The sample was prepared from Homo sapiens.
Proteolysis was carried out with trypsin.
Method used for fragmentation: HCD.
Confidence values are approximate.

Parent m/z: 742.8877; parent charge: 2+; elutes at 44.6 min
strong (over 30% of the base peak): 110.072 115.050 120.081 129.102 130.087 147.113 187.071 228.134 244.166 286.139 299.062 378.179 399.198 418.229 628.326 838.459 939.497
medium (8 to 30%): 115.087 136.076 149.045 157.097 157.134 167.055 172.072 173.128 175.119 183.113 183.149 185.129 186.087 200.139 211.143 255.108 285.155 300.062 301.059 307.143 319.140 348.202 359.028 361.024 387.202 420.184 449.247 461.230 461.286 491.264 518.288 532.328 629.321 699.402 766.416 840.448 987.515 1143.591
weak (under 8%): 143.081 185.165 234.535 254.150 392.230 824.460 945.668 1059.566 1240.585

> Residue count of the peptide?
13 amino acid residues.

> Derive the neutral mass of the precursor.
Mass (neutral) 1483.761 Da, computed as (m/z − 1.00728) × 2.

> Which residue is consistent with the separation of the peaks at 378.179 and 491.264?
The gap equals 113.085 and corresponds to leucine or isoleucine (L/I), which has a residue mass of 113.084.

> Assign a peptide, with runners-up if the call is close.
[+43.0058]-ALNGFTPLHIAC[+57.0215]K 99%

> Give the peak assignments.
mz,ion
147.113,y1+
307.143,y2+
378.179,y3+
491.264,y4+
628.326,y5+
838.459,y7+
1143.591,y10+
629.321,y11++
115.050,b1+
228.134,b2+
399.198,b4+
129.102,y1-H2O+
130.087,y1-NH3+
200.139,a2+
157.134,IA-CO internal
172.072,NG internal
183.149,PL-CO internal
185.129,IA internal
211.143,PL internal
285.155,LNG internal
319.140,NGF internal
348.202,PLH internal
420.184,NGFT internal
449.247,TPLH internal
461.286,PLHI internal
110.072,imm(H)
120.081,imm(F)

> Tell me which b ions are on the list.
b1, b2 and b4.

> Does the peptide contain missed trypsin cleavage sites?
None.

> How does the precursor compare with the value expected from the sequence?
Since the calculated m/z is 742.8876, the error works out to +0.2 ppm.

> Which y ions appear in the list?
y1, y2, y3, y4, y5, y7, y10 and y11.